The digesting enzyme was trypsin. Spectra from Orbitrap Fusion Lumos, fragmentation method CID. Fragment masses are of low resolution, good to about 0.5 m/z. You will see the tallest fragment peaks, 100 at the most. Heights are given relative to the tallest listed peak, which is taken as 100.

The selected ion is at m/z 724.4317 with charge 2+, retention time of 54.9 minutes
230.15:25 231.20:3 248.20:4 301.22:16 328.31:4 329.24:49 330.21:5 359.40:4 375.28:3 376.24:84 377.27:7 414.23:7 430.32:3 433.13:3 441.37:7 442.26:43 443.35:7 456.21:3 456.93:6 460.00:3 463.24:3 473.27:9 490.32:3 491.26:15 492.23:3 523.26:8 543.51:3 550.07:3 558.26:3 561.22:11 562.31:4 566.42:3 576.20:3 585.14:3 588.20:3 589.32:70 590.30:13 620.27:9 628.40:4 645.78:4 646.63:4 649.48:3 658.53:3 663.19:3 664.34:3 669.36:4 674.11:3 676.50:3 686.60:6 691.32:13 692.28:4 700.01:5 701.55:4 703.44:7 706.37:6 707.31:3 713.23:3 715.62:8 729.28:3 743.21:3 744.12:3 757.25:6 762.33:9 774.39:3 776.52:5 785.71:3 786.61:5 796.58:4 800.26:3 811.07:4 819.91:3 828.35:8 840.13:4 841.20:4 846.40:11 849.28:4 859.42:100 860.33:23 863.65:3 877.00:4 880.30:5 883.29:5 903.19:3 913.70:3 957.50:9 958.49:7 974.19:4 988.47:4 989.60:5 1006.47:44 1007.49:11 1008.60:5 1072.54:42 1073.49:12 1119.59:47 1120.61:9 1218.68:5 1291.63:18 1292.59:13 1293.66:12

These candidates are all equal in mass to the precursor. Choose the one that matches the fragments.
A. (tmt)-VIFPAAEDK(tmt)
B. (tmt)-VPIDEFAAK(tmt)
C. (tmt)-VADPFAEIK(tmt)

A
b and y ions matched: 17 for A, 4 for B and 4 for C.

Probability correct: 99%
Annotation:
m/z 301.22: a1
m/z 329.24: b1
m/z 376.24: y1
m/z 377.27: y1 isotope
m/z 414.23: a2
m/z 442.26: b2
m/z 443.35: b2 isotope
m/z 473.27: y2-H2O
m/z 491.26: y2
m/z 492.23: y2 isotope
m/z 561.22: a3
m/z 589.32: b3
m/z 590.30: b3 isotope
m/z 620.27: y3
m/z 691.32: y4
m/z 692.28: y4 isotope
m/z 715.62: parent-H2O^2+
m/z 762.33: y5
m/z 859.42: y6
m/z 860.33: y6 isotope
m/z 957.50: b7
m/z 988.47: y7-H2O
m/z 1006.47: y7
m/z 1007.49: y7 isotope
m/z 1072.54: b8
m/z 1073.49: b8 isotope
m/z 1119.59: y8
m/z 1120.61: y8 isotope